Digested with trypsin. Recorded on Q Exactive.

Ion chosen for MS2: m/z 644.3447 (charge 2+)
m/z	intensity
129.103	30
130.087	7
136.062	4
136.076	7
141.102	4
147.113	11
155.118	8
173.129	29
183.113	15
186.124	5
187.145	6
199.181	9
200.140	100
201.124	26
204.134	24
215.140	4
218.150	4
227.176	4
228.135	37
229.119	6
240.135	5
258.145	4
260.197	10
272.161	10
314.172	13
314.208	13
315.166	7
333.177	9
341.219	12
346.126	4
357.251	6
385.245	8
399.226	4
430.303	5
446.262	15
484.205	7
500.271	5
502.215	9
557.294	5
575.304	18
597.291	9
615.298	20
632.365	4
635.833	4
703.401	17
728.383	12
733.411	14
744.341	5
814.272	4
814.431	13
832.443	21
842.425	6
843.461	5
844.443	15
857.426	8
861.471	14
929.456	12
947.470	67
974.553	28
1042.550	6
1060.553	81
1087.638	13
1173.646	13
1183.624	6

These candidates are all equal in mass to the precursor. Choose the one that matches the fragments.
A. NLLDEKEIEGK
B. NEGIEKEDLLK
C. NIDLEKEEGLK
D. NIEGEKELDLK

Choice A, NLLDEKEIEGK.

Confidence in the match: confident
Peak annotations: 147.113 = y1, 204.134 = y2, 333.177 = y3, 446.262 = y4, 575.304 = y5, 703.401 = y6, 832.443 = y7, 947.470 = y8, 1060.553 = y9, 1173.646 = y10, 228.135 = b2, 341.219 = b3, 842.425 = b7, 129.103 = y1-H2O, 130.087 = y1-NH3, 186.124 = y2-H2O, 315.166 = y3-H2O, 557.294 = y5-H2O, 814.431 = y7-H2O, 929.456 = y8-H2O, 1042.550 = y9-H2O, 200.140 = a2, 635.833 = p-NH3^2, 199.181 = int LL-CO, 227.176 = int LL, 229.119 = int LD, 240.135 = int EK-H2O, 258.145 = int EK, 500.271 = int EKEI, 502.215 = int DEKE
Further peaks fit a co-eluting peptide: SIILQTEDLKK (2+), giving 201.124 = b2, 314.208 = b3, 632.365 = y5, 733.411 = y6, 861.471 = y7, 974.553 = y8, 1087.638 = y9